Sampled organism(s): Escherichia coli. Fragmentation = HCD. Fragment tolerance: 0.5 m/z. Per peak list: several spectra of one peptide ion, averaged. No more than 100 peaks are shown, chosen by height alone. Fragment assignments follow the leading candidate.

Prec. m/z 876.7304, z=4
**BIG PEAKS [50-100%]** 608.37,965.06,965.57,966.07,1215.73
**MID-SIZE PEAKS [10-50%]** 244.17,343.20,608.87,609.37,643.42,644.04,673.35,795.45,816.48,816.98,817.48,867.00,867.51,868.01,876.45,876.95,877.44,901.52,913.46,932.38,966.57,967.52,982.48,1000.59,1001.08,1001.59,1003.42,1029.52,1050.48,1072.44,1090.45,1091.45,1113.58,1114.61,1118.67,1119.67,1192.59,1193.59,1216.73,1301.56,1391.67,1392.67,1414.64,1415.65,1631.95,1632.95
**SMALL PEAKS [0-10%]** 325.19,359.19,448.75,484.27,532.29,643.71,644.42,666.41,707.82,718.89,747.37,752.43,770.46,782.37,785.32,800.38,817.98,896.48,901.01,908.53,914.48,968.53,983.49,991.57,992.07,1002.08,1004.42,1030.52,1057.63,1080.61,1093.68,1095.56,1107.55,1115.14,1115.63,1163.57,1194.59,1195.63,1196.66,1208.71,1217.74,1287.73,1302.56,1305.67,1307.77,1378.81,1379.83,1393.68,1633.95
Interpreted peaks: none
Best candidate: not identified